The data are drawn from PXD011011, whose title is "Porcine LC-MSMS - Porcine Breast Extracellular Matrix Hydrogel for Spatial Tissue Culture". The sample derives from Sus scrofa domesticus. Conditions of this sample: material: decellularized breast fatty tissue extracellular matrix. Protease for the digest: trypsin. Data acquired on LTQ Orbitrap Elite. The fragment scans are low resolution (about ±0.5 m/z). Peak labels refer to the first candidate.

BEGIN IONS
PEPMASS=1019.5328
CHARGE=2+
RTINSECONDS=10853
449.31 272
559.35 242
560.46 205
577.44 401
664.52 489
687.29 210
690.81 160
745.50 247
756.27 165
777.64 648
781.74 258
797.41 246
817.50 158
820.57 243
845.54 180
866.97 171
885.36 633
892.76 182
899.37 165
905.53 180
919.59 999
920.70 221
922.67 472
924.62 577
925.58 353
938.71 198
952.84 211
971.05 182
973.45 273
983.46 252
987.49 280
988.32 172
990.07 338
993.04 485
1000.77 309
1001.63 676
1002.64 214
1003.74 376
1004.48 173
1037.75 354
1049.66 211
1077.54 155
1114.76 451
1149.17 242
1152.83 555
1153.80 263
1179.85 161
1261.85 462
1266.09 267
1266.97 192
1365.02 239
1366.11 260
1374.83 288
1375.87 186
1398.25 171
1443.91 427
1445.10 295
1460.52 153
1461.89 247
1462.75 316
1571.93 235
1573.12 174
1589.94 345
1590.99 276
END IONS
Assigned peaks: 449.31: y4, 577.44: y5, 664.52: y6, 777.64: y7, 924.62: y8, 1037.75: y9, 1152.83: y10, 1365.02: y12, 1001.63: b9, 1114.76: b10, 1261.85: b11, 1374.83: b12, 1461.89: b13, 1589.94: b14, 1443.91: b13-H2O, 1571.93: b14-H2O, 745.50: a7, 925.58: y8 isotope, 1002.64: b9 isotope, 1153.80: y10 isotope, 1375.87: b12 isotope, 1445.10: b13-H2O isotope, 1573.12: b14-H2O isotope, 1590.99: b14 isotope
Putative peptide: IASC(cam)LEVLDLFLSQPHPV
Probability correct: 0.99
Formula: C93H148N22O27S | Error: -4.6 ppm | Bond coverage: 8 of 17 | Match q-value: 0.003